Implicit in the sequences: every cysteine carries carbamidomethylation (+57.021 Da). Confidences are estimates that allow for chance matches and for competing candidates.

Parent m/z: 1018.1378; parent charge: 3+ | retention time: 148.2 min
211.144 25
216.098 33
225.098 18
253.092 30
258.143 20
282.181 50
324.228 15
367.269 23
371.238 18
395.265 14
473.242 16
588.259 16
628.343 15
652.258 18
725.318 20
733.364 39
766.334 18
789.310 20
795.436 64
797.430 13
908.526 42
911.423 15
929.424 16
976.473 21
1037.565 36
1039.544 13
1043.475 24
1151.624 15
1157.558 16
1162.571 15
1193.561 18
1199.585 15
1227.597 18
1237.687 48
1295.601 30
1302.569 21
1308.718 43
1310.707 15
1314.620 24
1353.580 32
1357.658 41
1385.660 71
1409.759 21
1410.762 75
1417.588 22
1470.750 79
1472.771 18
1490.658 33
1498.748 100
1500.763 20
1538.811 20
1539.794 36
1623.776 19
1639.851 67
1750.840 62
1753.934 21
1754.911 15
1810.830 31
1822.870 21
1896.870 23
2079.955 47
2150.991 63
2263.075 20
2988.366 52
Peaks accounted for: 652.258: y5; 789.310: y6; 1302.569: y11; 1417.588: y12; 216.098: b2; 929.424: b8; 1043.475: b9; 1227.597: b11; 1314.620: b12; 1385.660: b13; 1498.748: b14; 1750.840: b16; 911.423: b17 2+; 2079.955: b19; 2150.991: b20; 258.143: y2-NH3; 588.259: y5-CH4SO; 725.318: y6-CH4SO; 1490.658: y13-CH4SO; 1470.750: a14
Assignment: SQLEAERDNLASALHDAEEALHDM[Oxidation]DQK [0.99]
Error: +2.5 ppm | Explained intensity: 37% | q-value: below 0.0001 | Observed mass: 3051.392 Da

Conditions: This sample is of Schistosoma mansoni origin. Sample details: material: male posterior third (back end); time: adult, 45 days after mouse infection; sex: male. enzyme=trypsin.